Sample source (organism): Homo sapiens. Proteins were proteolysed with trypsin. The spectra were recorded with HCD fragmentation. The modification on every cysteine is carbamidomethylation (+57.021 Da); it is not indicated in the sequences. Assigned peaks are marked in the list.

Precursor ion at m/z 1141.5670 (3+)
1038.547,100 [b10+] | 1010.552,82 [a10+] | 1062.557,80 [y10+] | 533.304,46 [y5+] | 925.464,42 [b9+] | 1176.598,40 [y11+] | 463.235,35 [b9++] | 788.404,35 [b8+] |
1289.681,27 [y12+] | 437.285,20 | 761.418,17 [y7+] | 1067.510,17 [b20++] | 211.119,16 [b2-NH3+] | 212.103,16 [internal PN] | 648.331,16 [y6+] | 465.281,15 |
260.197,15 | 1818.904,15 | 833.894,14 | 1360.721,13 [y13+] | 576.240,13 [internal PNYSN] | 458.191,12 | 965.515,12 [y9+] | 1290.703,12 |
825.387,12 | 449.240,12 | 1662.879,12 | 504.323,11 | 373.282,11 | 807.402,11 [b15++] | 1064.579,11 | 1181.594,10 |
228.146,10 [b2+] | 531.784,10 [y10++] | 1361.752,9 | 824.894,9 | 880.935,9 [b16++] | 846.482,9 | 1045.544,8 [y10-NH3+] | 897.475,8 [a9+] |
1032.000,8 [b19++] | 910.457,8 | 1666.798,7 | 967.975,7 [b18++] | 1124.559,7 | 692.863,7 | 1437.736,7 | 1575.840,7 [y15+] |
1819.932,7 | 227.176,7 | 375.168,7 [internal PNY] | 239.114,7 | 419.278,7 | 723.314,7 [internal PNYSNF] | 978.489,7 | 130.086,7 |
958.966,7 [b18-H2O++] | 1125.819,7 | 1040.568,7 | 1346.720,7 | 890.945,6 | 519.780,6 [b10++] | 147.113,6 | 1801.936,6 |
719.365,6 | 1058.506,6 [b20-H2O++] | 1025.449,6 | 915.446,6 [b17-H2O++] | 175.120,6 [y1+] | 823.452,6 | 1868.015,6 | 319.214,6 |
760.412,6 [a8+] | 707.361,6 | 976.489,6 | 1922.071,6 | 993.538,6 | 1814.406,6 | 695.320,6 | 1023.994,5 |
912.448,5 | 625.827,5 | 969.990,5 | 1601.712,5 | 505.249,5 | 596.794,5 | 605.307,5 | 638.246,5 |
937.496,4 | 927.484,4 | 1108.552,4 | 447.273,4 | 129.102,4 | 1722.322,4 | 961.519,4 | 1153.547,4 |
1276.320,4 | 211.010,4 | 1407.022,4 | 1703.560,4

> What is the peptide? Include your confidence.
ARPASSFAHIPNYSNFSSQAINPGFLDSGTIR
Posterior probability: 99%

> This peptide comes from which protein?
Tyrosine-protein kinase Fgr (FGR, P09769), residues 41 to 72.